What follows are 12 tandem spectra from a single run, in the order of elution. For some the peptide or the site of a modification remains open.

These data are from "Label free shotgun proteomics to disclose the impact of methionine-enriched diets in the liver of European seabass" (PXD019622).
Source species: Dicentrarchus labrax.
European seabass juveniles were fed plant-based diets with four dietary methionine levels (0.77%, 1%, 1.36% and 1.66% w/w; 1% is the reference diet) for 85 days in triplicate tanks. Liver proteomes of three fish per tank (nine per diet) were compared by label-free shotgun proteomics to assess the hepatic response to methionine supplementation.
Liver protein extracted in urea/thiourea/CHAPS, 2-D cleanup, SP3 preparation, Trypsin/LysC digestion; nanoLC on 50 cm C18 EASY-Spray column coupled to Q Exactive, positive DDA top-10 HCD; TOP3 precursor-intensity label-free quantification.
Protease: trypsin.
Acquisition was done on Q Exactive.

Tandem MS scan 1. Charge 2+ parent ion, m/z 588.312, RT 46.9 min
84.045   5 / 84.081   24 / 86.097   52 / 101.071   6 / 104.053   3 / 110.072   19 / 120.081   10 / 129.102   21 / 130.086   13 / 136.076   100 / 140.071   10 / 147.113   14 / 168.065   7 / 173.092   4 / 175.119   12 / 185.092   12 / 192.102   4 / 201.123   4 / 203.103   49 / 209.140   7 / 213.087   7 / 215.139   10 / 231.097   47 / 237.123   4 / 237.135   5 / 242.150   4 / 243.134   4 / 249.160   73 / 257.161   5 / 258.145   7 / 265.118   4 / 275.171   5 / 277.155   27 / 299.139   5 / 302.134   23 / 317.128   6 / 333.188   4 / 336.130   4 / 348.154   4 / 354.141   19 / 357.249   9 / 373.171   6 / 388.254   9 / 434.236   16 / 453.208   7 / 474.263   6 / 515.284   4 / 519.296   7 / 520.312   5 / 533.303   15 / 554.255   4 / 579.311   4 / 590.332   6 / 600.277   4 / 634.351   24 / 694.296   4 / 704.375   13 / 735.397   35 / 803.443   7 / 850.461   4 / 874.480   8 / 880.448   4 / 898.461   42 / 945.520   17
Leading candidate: TEAAVNAMLQK (confidence 0.90)
Modified residues: none
Intensity explained: 40%
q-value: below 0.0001
Stretches of unproven order: T1-E2
Fragment ions:
84.045 → Imm-E-H2O
84.081 → Imm-K-NH3
86.097 → Imm-L/I
101.071 → Imm-Q
104.053 → Imm-M
129.102 → y1-H2O+
130.086 → y1-NH3+
147.113 → y1+
203.103 → a2+
213.087 → b2-H2O+
231.097 → b2+
242.150 → int AAV
257.161 → y2-H2O+
258.145 → y2-NH3+
275.171 → y2+
302.134 → b3+
317.128 → int NAM
373.171 → b4+
388.254 → y3+
519.296 → y4+
590.332 → y5+
704.375 → y6+
803.443 → y7+
874.480 → y8+
945.520 → y9+

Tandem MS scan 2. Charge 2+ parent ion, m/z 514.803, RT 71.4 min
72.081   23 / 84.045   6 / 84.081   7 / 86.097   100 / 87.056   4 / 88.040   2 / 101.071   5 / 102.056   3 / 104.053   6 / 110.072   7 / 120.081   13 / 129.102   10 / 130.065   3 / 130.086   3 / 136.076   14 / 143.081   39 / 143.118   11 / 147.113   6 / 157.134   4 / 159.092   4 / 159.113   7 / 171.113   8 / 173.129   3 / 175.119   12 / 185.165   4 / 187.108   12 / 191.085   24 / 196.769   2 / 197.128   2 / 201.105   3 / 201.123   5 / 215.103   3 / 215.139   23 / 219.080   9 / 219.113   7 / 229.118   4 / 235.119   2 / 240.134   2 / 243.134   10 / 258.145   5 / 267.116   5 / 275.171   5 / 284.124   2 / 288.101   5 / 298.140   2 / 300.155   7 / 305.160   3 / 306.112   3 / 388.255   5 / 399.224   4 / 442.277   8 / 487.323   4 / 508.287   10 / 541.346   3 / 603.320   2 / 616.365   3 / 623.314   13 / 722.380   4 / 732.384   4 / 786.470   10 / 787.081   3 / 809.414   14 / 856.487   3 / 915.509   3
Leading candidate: IEGLEVLQK (confidence 0.99)
Modified residues: none
Intensity explained: 45%
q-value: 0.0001
Stretches of unproven order: none
Fragment ions:
72.081 → Imm-V
84.045 → Imm-E-H2O
84.081 → Imm-K-NH3
86.097 → Imm-L/I
101.071 → Imm-Q
102.056 → Imm-E
129.102 → y1-H2O+
130.086 → y1-NH3+
147.113 → y1+
215.139 → a2+
243.134 → b2+
258.145 → y2-NH3+
275.171 → y2+
300.155 → b3+
388.255 → y3+
399.224 → int GLEV
487.323 → y4+
616.365 → y5+
786.470 → y7+
915.509 → y8+

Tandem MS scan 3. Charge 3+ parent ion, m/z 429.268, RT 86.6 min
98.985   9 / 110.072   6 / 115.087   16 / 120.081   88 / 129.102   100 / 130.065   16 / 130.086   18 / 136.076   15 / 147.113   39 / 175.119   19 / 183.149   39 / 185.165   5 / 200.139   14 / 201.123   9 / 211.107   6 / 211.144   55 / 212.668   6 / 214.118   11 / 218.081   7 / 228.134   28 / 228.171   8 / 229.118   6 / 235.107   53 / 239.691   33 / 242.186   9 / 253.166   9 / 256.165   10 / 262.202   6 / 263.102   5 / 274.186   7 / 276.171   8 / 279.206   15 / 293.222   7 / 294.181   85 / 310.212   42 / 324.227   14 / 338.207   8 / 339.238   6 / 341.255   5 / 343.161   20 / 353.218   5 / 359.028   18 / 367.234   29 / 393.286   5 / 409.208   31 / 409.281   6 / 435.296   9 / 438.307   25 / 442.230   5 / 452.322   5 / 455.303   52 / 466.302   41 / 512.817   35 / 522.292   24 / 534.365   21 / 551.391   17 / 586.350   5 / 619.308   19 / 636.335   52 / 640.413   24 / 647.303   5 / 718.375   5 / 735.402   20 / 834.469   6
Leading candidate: LKPLVVNLDFK (confidence 0.99)
Modified residues: none
Intensity explained: 50%
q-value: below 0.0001
Stretches of unproven order: L1-K2
Fragment ions:
120.081 → Imm-F
129.102 → y1-H2O+
130.086 → y1-NH3+
147.113 → y1+
242.186 → b2+
276.171 → y2-H2O+
294.181 → y2+
310.212 → int PLV
339.238 → b3+
343.161 → int NLD
409.208 → y3+
409.281 → int PLVV
435.296 → b4-NH3+
438.307 → int KPLV
442.230 → int VNLD
452.322 → b4+
522.292 → y4+
534.365 → b5-NH3+
551.391 → b5+
619.308 → y5-NH3+
636.335 → y5+
718.375 → y6-NH3+
735.402 → y6+
834.469 → y7+

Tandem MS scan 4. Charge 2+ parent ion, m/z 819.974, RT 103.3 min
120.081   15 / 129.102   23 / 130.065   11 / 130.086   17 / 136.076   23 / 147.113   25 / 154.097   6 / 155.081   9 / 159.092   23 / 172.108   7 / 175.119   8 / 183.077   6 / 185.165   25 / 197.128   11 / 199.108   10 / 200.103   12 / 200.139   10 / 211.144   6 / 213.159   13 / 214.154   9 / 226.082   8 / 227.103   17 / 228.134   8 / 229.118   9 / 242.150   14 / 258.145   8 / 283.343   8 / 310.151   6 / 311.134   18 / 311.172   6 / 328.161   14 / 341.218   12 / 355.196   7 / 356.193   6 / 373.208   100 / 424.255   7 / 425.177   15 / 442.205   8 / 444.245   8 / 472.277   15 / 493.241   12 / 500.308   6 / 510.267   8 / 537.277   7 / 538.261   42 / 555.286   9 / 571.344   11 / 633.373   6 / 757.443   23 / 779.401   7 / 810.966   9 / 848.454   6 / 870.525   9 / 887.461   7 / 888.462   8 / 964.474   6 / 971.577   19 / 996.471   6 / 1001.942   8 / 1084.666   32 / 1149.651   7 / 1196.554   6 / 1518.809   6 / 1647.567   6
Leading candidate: QAQNIITLSVVVPEK (confidence 0.99)
Modified residues: none
Intensity explained: 63%
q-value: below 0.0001
Stretches of unproven order: Q1-A2, S9-V10, P13-E14
Fragment ions:
129.102 → y1-H2O+
130.086 → y1-NH3+
147.113 → y1+
172.108 → a2+
183.077 → b2-NH3+
197.128 → int VP
199.108 → int PE-CO
200.103 → b2+
200.139 → int NI-CO
227.103 → int PE
228.134 → int NI
258.145 → y2-H2O+
310.151 → b3-H2O+
311.134 → b3-NH3+
328.161 → b3+
341.218 → int NII
355.196 → y3-H2O+
356.193 → int QNI
373.208 → y3+
425.177 → b4-NH3+
442.205 → b4+
472.277 → y4+
537.277 → b5-H2O+
538.261 → b5-NH3+
555.286 → b5+
571.344 → y5+
757.443 → y7+
810.966 → prec-H2O++
870.525 → y8+
971.577 → y9+
1084.666 → y10+
1149.651 → b11-H2O+

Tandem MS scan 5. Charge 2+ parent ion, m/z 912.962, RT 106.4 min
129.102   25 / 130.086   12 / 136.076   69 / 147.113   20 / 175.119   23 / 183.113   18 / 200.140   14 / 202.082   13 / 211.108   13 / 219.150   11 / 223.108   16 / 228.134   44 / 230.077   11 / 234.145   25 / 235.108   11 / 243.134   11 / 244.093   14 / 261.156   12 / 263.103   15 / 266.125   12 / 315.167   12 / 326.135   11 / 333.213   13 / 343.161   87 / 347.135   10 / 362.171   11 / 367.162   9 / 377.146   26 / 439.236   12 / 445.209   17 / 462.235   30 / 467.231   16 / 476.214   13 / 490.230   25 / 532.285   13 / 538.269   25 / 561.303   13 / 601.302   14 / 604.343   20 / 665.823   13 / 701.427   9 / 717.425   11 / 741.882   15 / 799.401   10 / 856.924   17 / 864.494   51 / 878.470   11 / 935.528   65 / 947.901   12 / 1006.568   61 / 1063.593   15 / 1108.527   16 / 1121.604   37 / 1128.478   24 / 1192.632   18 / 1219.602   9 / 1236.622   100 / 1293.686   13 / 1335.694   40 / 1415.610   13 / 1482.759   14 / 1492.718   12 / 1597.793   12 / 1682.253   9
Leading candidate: LNDFVDDAAFIRDVSK (confidence 0.99)
Modified residues: none
Intensity explained: 66%
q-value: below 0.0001
Stretches of unproven order: L1-N2, R12-D13
Fragment ions:
129.102 → y1-H2O+
130.086 → y1-NH3+
147.113 → y1+
200.140 → a2+
202.082 → int ND-CO
211.108 → b2-NH3+
228.134 → b2+
230.077 → int ND
234.145 → y2+
235.108 → int DF-CO
263.103 → int DF
315.167 → a3+
326.135 → b3-NH3+
333.213 → y3+
343.161 → b3+
362.171 → int DFV
377.146 → int NDF
462.235 → a4+
476.214 → int NDFV
490.230 → b4+
532.285 → int FIRD
561.303 → y10++
604.343 → y5+
717.425 → y6+
741.882 → y13++
799.401 → y14++
864.494 → y7+
935.528 → y8+
1006.568 → y9+
1121.604 → y10+
1219.602 → y11-NH3+
1236.622 → y11+
1335.694 → y12+
1482.759 → y13+
1492.718 → b13+
1597.793 → y14+

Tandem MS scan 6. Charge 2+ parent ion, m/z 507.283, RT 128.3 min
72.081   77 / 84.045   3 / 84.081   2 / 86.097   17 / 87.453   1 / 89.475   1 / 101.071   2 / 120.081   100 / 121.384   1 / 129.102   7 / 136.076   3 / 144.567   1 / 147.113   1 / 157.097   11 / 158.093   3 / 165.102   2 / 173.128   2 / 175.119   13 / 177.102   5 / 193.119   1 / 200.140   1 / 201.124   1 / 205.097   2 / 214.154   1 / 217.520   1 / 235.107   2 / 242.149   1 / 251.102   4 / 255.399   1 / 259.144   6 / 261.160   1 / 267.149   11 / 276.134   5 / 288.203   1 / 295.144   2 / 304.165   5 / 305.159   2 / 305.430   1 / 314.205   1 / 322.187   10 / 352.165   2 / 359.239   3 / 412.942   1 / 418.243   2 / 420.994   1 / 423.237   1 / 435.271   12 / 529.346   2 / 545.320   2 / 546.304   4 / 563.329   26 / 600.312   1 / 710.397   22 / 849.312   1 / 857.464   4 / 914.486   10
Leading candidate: VGFFQLFR (confidence 0.99)
Modified residues: none
Intensity explained: 89%
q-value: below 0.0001
Stretches of unproven order: none
Fragment ions:
72.081 → Imm-V
84.045 → Imm-Q-NH3
86.097 → Imm-L/I
101.071 → Imm-Q
120.081 → Imm-F
129.102 → a2+
157.097 → b2+
158.093 → y1-NH3+
175.119 → y1+
177.102 → int GF-CO
205.097 → int GF
214.154 → int QL-CO
242.149 → int QL
261.160 → int LF
267.149 → int FF-CO
276.134 → int FQ
295.144 → int FF
304.165 → b3+
305.159 → y2-NH3+
322.187 → y2+
352.165 → int GFF
418.243 → y3-NH3+
435.271 → y3+
545.320 → y4-H2O+
546.304 → y4-NH3+
563.329 → y4+
710.397 → y5+
857.464 → y6+
914.486 → y7+

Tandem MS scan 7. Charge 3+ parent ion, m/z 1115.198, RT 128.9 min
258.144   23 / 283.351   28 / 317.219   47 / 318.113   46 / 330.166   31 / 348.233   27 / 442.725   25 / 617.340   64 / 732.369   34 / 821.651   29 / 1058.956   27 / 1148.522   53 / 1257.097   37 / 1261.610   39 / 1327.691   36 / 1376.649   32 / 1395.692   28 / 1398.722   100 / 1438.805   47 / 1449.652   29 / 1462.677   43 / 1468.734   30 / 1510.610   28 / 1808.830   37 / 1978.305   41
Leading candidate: NLSELLSDREGIAHSMQSNLDEATDNWGIK (confidence 0.90)
Modified residues: none
Intensity explained: 50%
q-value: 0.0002
Stretches of unproven order: N1-I12, S15-Q17, S18-N19, D21-T24, N26-W27, G28-K30
Fragment ions:
317.219 → y3+
330.166 → int LSE
617.340 → y5+
732.369 → y6+
1148.522 → y10+
1261.610 → y11+
1327.691 → b12+
1398.722 → b13+
1462.677 → y13+
1808.830 → y16+

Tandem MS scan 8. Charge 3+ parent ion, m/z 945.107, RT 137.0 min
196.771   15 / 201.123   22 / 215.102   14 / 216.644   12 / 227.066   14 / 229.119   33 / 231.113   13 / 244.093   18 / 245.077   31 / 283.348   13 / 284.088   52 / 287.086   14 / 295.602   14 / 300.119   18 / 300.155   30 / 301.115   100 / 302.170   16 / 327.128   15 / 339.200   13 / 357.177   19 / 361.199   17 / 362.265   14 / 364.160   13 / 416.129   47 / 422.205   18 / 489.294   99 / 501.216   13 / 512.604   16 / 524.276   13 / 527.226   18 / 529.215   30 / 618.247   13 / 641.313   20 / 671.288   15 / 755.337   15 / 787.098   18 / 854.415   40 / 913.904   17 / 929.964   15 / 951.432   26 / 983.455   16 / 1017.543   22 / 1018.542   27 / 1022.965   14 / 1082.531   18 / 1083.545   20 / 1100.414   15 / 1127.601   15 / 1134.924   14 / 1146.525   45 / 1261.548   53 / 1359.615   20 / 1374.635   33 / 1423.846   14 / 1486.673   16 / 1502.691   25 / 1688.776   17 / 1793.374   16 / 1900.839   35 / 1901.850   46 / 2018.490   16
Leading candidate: GQDLAFTLSPDWQIDYESYDWRK (confidence 0.90)
Modified residues: none
Intensity explained: 47%
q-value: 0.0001
Stretches of unproven order: G1-D3, L4-S9, P10-D11, S18-D20, W21-K23
Fragment ions:
284.088 → b3-NH3+
300.119 → int SPD
300.155 → int DLA
301.115 → b3+
302.170 → int TLS
357.177 → int QDL
489.294 → y3+
527.226 → int PDWQ
755.337 → int PDWQID
854.415 → y6+
983.455 → y7+
1146.525 → y8+
1261.548 → y9+
1374.635 → y10+
1502.691 → y11+
1688.776 → y12+
1900.839 → y14+
1901.850 → y14+ isotope

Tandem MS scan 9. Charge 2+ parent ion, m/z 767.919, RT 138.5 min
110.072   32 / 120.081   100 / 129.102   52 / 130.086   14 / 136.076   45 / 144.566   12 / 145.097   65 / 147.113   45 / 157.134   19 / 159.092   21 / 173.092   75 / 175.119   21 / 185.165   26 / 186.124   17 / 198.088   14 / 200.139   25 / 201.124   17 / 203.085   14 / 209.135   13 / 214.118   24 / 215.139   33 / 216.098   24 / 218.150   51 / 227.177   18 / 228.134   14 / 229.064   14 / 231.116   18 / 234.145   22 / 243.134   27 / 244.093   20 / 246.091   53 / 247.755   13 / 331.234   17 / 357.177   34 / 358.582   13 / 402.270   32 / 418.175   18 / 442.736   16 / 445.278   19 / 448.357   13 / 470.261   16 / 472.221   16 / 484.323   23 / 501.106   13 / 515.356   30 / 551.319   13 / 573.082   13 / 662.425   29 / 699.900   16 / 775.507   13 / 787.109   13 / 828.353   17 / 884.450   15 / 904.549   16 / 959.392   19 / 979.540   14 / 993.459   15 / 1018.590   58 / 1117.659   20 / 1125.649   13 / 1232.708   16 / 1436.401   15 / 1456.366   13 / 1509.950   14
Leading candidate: TAMNVNELFLAIAK (confidence 0.99)
Modified residues: none
Intensity explained: 47%
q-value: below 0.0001
Stretches of unproven order: T1-A2, M3-N4
Fragment ions:
120.081 → Imm-F
129.102 → y1-H2O+
130.086 → y1-NH3+
145.097 → a2+
147.113 → y1+
173.092 → b2+
200.139 → y2-H2O+
201.124 → y2-NH3+
218.150 → y2+
331.234 → y3+
357.177 → int NEL
402.270 → y4+
418.175 → b4+
445.278 → int LFLA
515.356 → y5+
662.425 → y6+
775.507 → y7+
904.549 → y8+
1018.590 → y9+
1117.659 → y10+

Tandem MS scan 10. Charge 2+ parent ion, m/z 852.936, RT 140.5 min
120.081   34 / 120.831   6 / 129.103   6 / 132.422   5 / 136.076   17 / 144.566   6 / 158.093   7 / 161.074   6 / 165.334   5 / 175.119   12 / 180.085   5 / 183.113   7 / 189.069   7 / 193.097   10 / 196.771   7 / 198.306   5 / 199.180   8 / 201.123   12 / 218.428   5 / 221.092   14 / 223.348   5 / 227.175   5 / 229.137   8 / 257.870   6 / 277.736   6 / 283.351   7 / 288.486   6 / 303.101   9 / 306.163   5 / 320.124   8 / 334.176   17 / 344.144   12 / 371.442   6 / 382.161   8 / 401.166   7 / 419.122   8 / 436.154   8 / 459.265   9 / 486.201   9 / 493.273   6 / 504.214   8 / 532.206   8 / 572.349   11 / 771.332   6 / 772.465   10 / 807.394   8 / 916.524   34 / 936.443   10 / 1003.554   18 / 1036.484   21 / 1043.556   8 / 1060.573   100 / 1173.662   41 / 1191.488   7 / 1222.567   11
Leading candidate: GMDDLLGSGSSILNGLR (confidence 0.99)
Modified residues: none
Intensity explained: 54%
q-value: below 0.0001
Stretches of unproven order: G1-M2, G9-S10, S11-I12, N14-L16
Fragment ions:
158.093 → y1-NH3+
161.074 → a2+
175.119 → y1+
183.113 → int SI-H2O
189.069 → b2+
199.180 → int LL-CO
201.123 → int SI
227.175 → int LL
344.144 → int DDL
419.122 → b4+
459.265 → y4+
493.273 → y10-H2O++
504.214 → a5+
532.206 → b5+
572.349 → y5+
771.332 → b8-H2O+
772.465 → y7+
916.524 → y9+
1003.554 → y10+
1043.556 → y11-NH3+
1060.573 → y11+
1173.662 → y12+

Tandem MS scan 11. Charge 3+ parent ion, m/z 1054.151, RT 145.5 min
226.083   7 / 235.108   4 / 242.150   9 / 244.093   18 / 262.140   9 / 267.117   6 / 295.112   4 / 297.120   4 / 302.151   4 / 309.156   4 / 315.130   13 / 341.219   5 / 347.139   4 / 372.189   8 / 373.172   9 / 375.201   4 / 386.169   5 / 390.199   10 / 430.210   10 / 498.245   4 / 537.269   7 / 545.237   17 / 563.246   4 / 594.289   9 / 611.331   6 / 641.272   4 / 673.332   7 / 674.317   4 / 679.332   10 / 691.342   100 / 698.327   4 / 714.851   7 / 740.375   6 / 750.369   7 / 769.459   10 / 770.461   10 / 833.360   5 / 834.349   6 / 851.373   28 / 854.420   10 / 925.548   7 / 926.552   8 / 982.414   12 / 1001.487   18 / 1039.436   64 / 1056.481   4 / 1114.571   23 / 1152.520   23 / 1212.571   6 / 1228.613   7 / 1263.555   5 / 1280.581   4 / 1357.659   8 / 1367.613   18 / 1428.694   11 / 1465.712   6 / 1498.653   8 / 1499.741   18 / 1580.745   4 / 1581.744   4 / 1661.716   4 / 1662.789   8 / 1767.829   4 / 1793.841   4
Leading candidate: GVFHGIENFINEAAYMSQLGMC[Carbamidomethyl]PGFQDK (confidence 0.99)
Modified residues: carbamidomethylation on C22
Intensity explained: 88%
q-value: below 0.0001
Stretches of unproven order: G1-G5, D27-K28
Fragment ions:
226.083 → int EN-H2O
235.108 → int AY
242.150 → int QL
244.093 → int EN
262.140 → y2+
267.117 → int YM-CO
295.112 → int YM
297.120 → int NEA-H2O
302.151 → int PGF
315.130 → int NEA
347.139 → int MSQ
372.189 → y3-H2O+
373.172 → y3-NH3+
375.201 → int NFI
386.169 → int NEAA
390.199 → y3+
430.210 → int QLGM
498.245 → b5+
537.269 → y4+
545.237 → int PGFQD
594.289 → y5+
611.331 → b6+
673.332 → y6-H2O+
674.317 → y6-NH3+
679.332 → b12++
691.342 → y6+
714.851 → b13++
740.375 → b7+
750.369 → b14++
833.360 → y7-H2O+
834.349 → y7-NH3+
851.373 → y7+
854.420 → b8+
982.414 → y8+
1001.487 → b9+
1039.436 → y9+
1114.571 → b10+
1152.520 → y10+
1228.613 → b11+
1263.555 → y11-NH3+
1280.581 → y11+
1357.659 → b12+
1367.613 → y12+
1428.694 → b13+
1498.653 → y13+
1499.741 → b14+
1661.716 → y14+
1662.789 → b15+
1793.841 → b16+

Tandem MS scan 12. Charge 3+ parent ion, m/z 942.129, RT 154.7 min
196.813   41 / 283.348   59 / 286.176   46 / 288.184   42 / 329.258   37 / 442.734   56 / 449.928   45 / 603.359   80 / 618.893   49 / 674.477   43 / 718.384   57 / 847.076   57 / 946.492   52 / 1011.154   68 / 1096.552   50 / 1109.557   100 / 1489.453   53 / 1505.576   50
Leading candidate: SEVNTDC[Carbamidomethyl]LLDGLDALVYDLDFPALR (confidence 0.60)
Fragment ions:
603.359 → y5+
718.384 → y6+
946.492 → y8+
1109.557 → y9+